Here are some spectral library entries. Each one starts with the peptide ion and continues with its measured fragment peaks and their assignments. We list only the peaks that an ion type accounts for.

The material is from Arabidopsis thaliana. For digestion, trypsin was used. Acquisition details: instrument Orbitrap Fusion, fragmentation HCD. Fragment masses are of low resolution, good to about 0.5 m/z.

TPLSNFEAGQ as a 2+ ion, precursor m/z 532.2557
  204.14 (99%) <y2>
  275.16 (52%) <y3>
  294.22 (27%) <b3-H2O>
  312.14 (18%) <b3>
  399.21 (27%) <b4>
  513.34 (31%) <b5>
  522.96 (43%) <precursor-H2O(2+)>
  660.34 (55%) <b6>
  789.52 (100%) <b7>
  842.55 (43%) <b8-H2O>
  860.68 (27%) <b8>
  917.67 (26%) <b9>
Probability: 0.99

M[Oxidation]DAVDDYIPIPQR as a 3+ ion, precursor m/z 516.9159
  263.15 (11%) <b2>
  334.21 (11%) <b3>
  383.33 (14%) <y3-NH3>
  384.33 (4%) <y3-NH3 iso1>
  400.34 (34%) <y3>
  401.32 (10%) <y3 iso1>
  433.22 (5%) <b4>
  513.37 (5%) <y4>
  548.34 (4%) <b5>
  610.54 (100%) <y5>
  611.59 (44%) <y5 iso1>
  645.28 (5%) <b6-H2O>
  663.35 (16%) <b6>
  664.38 (5%) <b6 iso1>
  826.39 (6%) <b7>
Probability: 0.99

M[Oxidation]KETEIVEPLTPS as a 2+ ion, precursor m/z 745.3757
  203.09 (100%) <y2>
  304.22 (14%) <y3>
  405.26 (7%) <b3>
  496.31 (7%) <y5-H2O>
  514.34 (13%) <y5>
  515.42 (6%) <y5 iso1>
  607.38 (6%) <a5>
  635.43 (10%) <b5>
  720.58 (6%) <a6>
  736.52 (14%) <precursor-H2O(2+)>
  748.42 (17%) <b6>
  749.41 (10%) <b6 iso1>
  830.63 (7%) <b7-NH3>
  847.66 (20%) <b7>
  959.64 (6%) <b8-NH3>
  976.70 (37%) <b8>
  977.63 (13%) <b8 iso1>
  1186.81 (6%) <b10>
  1269.82 (7%) <b11-H2O>
  1287.97 (12%) <b11>
  1288.89 (8%) <b11 iso1>
Probability: 0.99